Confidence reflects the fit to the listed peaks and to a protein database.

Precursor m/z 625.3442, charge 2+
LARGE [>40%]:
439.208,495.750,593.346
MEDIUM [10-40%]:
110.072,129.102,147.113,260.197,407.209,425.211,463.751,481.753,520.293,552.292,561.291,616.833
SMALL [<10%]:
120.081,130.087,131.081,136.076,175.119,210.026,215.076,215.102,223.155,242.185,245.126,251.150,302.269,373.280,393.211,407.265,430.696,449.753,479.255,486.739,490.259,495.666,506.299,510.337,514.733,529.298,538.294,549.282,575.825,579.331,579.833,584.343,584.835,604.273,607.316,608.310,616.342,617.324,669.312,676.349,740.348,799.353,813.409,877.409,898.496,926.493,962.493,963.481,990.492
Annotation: y1 (147.113), y2 (260.197), y3 (373.280), y4 (510.337), b5 (669.312), b6 (740.348), b7 (877.409), b7++ (439.208), b8 (990.492), b8++ (495.750), b9++ (552.292), y1-H2O (129.102), y1-NH3 (130.087), y2-H2O (242.185), b6-CH4SO (676.349), b7-CH4SO (813.409), b7-NH3++ (430.696), b8-CH4SO (926.493), a8 (962.493), precursor-CH4SO++ (593.346), precursor-H2O++ (616.342), precursor-NH3++ (616.833), internal HL-CO (223.155), internal HL (251.150), immonium H (110.072)
Top hit: HM[+15.9949]REVAHLIK, confident, 99%
Elemental formula: C54H92N18O14S | Theoretical neutral mass: 1248.6761 Da | Precursor error: -1.8 ppm | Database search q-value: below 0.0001 | Source protein: 60S ribosomal protein L17 (Esi_0263_0041, D7FU31) | Measured neutral mass: 1248.674 Da

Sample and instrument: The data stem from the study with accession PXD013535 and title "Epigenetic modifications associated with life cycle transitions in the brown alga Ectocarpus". Taxonomy: Ectocarpus siliculosus. Experimental condition: strain: Ec32; material: histones from isolated nuclei; extract: acid-extracted histones, SDS-PAGE gel band, protease digest. Proteolysis was carried out with trypsin. Precursors were fragmented using HCD; instrument: Q Exactive HF-X.